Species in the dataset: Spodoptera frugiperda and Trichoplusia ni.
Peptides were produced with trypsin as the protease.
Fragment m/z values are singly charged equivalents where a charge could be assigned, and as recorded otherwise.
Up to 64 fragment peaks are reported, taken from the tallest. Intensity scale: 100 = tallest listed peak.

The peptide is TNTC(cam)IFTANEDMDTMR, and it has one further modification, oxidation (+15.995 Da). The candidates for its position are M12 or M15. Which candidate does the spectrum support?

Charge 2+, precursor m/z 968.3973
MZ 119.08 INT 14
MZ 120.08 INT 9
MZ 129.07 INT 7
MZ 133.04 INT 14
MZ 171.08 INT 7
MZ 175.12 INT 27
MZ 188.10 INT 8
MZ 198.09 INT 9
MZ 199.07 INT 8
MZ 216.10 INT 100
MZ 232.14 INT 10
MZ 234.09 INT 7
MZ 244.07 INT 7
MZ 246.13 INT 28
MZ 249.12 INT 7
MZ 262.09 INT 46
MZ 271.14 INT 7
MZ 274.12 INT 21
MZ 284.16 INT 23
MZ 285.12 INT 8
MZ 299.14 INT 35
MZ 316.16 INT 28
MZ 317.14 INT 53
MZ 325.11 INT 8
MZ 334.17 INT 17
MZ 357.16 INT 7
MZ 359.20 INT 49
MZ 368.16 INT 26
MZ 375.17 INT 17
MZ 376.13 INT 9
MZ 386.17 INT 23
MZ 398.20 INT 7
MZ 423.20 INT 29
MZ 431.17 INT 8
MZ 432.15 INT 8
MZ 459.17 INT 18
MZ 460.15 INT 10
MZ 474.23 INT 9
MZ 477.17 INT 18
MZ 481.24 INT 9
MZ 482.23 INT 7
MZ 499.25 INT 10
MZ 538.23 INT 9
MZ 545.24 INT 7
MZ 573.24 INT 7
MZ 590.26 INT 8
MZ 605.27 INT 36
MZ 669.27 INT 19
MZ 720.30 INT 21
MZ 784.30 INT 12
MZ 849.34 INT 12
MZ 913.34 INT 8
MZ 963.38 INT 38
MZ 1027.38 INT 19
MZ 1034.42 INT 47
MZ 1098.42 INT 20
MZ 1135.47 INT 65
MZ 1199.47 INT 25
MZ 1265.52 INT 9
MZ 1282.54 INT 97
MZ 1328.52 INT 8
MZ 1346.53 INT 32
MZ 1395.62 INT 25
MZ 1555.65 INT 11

site: M15 | peptide: TNTC(cam)IFTANEDMDTM(ox)R. y3 at 423.20 and y4 at 538.23: consistent with M15, not with M12.

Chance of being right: 0.99
Matched peaks:
216.10 b2
1282.54 y11-CH4SO
1135.47 b10-NH3
317.14 b3
359.20 y3-CH4SO
1034.42 y9-CH4SO
262.09 internal-TC(cam)
963.38 y8-CH4SO
605.27 y5-CH4SO
299.14 b3-H2O
1346.53 y11
423.20 y3
246.13 internal-C(cam)I-CO
175.12 y1
1199.47 y10
1395.62 y12-CH4SO
720.30 b6-NH3
274.12 internal-C(cam)I
1098.42 y9
1027.38 y8
669.27 y5
459.17 b4-H2O
477.17 b4
375.17 internal-TC(cam)I
133.04 imm(C(cam))
784.30 y6
849.34 y7-CH4SO
1555.65 y13-CH4SO
460.15 b4-NH3
538.23 y4
198.09 b2-H2O
120.08 imm(F)
376.13 internal-NTC(cam)
474.23 y4-CH4SO
188.10 a2
913.34 y7
590.26 b5
1328.52 y11-H2O
199.07 b2-NH3
244.07 internal-TC(cam)-H2O
357.16 internal-TC(cam)I-H2O
234.09 internal-TC(cam)-CO
249.12 internal-FT